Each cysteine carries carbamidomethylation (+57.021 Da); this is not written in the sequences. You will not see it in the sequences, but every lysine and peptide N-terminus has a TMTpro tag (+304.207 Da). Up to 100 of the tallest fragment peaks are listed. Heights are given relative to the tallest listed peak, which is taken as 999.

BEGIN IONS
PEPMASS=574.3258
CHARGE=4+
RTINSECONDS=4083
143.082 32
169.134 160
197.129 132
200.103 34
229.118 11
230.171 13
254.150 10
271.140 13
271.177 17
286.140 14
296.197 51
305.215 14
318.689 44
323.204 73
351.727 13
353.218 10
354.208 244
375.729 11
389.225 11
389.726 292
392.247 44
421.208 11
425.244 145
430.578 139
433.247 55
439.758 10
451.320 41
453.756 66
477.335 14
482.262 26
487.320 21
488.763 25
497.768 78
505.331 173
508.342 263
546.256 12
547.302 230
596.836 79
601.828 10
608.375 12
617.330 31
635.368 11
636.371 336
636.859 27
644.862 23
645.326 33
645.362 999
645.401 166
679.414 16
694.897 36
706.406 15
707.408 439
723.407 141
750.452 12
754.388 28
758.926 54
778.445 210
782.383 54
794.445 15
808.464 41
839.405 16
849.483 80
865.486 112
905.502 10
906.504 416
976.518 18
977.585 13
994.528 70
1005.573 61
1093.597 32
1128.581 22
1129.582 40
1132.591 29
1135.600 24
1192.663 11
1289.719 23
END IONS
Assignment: SIMAAAGVPVVEGYHGK
Confidence in the match: confident, 99%
Elemental formula: C91[13C]14H170N22[15N]4O28S
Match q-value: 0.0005
Taxon: Mus musculus
Residues the ladder does not order: none
Ions assigned: y1 451.320, y2 508.342, y3 645.401, y3²⁺ 323.204, y4 808.464, y5 865.486, y5²⁺ 433.247, y6 994.528, y6²⁺ 497.768, y7 1093.597, y7²⁺ 547.302, y8 1192.663, y8²⁺ 596.836, y9 1289.719, y9²⁺ 645.362, y9³⁺ 430.578, y10²⁺ 694.897, y11²⁺ 723.407, y12²⁺ 758.926, y13²⁺ 794.445, b1 392.247, b2 505.331, b3 636.371, b4 707.408, b5 778.445, b6 849.483, b7 906.504, b8 1005.573, y6-H2O 976.518, y6-H2O²⁺ 488.763, b2-H2O 487.320, a2 477.335, a3 608.375, a4 679.414, a5 750.452, a8 977.585, int AA 143.082, int VP-CO 169.134, int VP 197.129, int AAG 200.103, int VE 229.118, int GVP 254.150, int AAAG 271.140, int VEG 286.140, int VPV 296.197, int GVPV 353.218, int PVVEG 482.262, int PVVEGY 645.326, tag ion 305.215

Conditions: Species: Mus musculus. Conditions of this sample: extract: streptavidin-enriched biotinylated proteins; fraction: fraction 8. For digestion, trypsin was used. Fragment ions were generated by HCD.